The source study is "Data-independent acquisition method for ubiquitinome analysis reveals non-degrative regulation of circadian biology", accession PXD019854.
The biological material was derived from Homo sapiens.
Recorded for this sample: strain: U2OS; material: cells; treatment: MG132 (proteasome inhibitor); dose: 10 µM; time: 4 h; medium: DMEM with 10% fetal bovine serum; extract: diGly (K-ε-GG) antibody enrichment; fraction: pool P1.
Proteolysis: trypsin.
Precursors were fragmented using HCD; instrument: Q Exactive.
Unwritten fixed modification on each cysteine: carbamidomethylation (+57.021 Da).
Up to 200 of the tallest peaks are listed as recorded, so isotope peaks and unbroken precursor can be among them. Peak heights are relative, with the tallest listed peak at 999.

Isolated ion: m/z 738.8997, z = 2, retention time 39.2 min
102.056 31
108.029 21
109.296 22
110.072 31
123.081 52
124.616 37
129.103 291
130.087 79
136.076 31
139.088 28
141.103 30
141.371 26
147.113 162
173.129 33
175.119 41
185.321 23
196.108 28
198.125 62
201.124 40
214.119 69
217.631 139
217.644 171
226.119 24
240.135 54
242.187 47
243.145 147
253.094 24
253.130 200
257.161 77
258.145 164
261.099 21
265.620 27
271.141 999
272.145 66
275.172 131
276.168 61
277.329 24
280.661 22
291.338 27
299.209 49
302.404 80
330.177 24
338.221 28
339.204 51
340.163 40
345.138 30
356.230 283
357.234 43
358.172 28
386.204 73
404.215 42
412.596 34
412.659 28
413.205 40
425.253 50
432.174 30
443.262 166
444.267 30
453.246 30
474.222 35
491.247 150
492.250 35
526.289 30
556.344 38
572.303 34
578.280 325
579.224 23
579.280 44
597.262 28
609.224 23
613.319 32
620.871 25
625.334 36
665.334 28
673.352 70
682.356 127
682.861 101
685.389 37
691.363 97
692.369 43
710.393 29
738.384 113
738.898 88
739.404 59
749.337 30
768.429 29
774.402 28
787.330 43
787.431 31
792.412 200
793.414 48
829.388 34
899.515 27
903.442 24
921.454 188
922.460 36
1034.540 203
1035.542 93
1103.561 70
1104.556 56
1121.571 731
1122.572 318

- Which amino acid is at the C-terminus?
  Lysine [K].

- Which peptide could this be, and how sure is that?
  LK[GG]SLETLSSEQK, probability 99%

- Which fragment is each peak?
  y1 at 147.113, y2 at 275.172, y3 at 404.215, y4 at 491.247, y5 at 578.280, y6 at 691.363, y7 at 792.412, y8 at 921.454, y9 at 1034.540, y10 at 1121.571, y11++ at 682.356, b2 at 356.230, b3 at 443.262, b4 at 556.344, b5 at 685.389, b7 at 899.515, y1-H2O at 129.103, y1-NH3 at 130.087, y2-H2O at 257.161, y2-NH3 at 258.145, y3-H2O at 386.204, y4-NH3 at 474.222, y6-H2O at 673.352, y7-H2O at 774.402, y8-H2O at 903.442, y10-H2O at 1103.561, b2-H2O at 338.221, b2-NH3 at 339.204, b3-H2O at 425.253, b6-H2O at 768.429, p++ at 738.898, internal SL-CO at 173.129, internal SL at 201.124, internal K[GG]S at 330.177, internal SEQ at 345.138, internal SSEQ at 432.174, internal K[GG]SLE at 572.303, E immonium at 102.056, b2 isotope at 357.234, b3 isotope at 444.267, y4 isotope at 492.250, y5 isotope at 579.280, y11++ isotope at 682.861, y6 isotope at 692.369, p++ isotope at 739.404, y7 isotope at 793.414, y8 isotope at 922.460, y9 isotope at 1035.542, y10-H2O isotope at 1104.556, y10 isotope at 1122.572

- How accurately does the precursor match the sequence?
  The calculated value is m/z 738.8988, and the resulting error is +1.2 ppm.

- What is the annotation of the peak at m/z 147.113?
  The annotation at m/z 147.113 is y1, which stands for the last residue (K), charge 1+.

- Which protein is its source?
  WD repeat-containing protein 35 (WDR35, Q9P2L0), residues 1091 to 1102.